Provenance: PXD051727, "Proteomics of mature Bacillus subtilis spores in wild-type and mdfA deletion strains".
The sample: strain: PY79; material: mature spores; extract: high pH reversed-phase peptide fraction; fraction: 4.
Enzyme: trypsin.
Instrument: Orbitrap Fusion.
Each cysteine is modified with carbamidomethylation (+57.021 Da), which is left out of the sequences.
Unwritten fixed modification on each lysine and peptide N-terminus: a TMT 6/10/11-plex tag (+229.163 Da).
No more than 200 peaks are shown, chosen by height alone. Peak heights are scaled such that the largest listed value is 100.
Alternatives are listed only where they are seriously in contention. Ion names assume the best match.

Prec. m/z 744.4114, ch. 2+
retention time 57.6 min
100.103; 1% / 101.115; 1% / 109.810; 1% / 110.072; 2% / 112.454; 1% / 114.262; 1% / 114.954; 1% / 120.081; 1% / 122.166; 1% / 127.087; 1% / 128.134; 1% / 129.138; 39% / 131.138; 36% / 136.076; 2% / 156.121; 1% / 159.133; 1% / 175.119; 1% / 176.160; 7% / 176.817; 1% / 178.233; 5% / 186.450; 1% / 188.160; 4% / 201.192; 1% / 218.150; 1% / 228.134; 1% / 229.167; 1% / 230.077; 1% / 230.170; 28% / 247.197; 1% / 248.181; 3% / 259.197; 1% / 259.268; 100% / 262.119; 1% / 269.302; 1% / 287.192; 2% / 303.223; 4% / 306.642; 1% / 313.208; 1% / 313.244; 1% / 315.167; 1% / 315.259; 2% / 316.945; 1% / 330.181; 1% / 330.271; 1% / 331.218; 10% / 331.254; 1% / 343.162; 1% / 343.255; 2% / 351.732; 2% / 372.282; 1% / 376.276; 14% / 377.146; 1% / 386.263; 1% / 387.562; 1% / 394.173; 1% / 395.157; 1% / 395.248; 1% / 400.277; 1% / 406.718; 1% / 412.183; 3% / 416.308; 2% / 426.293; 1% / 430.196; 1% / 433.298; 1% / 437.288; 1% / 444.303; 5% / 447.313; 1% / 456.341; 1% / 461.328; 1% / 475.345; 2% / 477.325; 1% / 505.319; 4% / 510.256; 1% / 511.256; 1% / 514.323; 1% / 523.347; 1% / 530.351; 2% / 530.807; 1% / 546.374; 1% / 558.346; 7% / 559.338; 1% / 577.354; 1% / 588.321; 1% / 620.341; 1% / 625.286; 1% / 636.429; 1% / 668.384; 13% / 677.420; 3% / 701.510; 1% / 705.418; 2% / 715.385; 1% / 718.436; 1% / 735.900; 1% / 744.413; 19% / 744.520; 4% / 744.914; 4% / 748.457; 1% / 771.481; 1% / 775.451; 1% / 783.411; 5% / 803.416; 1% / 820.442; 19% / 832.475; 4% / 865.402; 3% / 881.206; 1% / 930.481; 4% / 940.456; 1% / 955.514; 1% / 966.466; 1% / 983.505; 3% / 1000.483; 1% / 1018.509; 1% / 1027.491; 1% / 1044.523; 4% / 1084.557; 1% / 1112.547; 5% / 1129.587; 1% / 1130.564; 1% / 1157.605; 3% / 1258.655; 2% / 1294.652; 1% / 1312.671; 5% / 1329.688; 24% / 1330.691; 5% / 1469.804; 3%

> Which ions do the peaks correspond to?
376.28 y1 +K, 505.32 y2 +E, 668.38 y3 +Y, 783.41 y4 +D, 930.48 y5 +F, 1044.52 y6 +N, 1157.61 y7 +L, 331.22 b1 +T, 444.30 b2 +L, 558.35 b3 +N, 705.42 b4 +F, 820.44 b5 +D, 983.51 b6 +Y, 1112.55 b7 +E, 1027.49 y6-NH3, 426.29 b2-H2O, 803.42 b5-NH3, 303.22 a1, 416.31 a2, 530.35 a3, 677.42 a4, 955.51 a6, 1084.56 a7, 735.90 parent-NH3++, 744.41 parent++, 377.15 int(NFD), 120.08 Imm-F, 136.08 Imm-Y, 230.17 whole tag, 128.13 tag reporter, 129.14 tag reporter, 131.14 tag reporter, 744.91 parent++ M+1

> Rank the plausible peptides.
TLNFDYEK
P(correct): 99%

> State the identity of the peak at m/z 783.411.
m/z 783.411 is identified as y4, representing the last 4 residues (DYEK), charge 1+.

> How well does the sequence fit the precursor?
Theoretical m/z 744.4109; mass error +0.6 ppm.

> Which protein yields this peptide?
Teichoic acids export ATP-binding protein TagH (tagH, P42954), residues 455 to 462.

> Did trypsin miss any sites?
Zero.